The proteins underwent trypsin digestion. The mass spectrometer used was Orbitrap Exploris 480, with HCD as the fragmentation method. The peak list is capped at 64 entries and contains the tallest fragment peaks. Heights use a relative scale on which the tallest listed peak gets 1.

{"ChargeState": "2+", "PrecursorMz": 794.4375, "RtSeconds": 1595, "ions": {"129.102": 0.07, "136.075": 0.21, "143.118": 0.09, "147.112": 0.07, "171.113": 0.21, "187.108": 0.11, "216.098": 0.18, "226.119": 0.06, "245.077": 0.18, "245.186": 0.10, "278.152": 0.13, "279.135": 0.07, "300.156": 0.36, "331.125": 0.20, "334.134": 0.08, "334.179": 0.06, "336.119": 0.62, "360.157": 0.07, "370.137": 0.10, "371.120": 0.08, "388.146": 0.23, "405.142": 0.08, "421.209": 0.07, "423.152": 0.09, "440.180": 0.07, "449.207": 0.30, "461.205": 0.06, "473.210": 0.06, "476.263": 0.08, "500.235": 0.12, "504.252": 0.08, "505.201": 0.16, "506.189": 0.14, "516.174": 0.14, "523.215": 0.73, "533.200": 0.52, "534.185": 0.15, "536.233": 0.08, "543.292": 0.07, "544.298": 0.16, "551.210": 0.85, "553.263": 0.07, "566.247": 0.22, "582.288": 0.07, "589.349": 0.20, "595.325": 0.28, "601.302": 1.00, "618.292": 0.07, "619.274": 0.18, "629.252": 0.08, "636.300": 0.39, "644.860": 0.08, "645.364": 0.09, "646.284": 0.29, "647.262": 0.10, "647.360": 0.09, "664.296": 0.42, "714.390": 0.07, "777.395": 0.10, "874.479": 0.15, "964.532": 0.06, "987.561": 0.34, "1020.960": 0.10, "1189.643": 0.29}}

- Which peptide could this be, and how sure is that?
  GLEVPQHLIPPEMK
Probability: 99%

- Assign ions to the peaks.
  601.302 [y5], 300.156 [b3], 987.561 [b9], 1189.643 [y10], 595.325 [y10++], 171.113 [b2], 589.349 [internal PQHLI], 874.479 [b8], 278.152 [y2], 143.118 [a2], 645.364 [y11++ 13C], 476.263 [internal PQHL], 644.860 [y11++], 504.252 [y4], 147.112 [y1], 714.390 [y6], 129.102 [y1-H2O], 964.532 [y8]

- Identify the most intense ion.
  m/z 601.302 is assigned as y5, that is, the last 5 residues (PPEMK), charge 1+.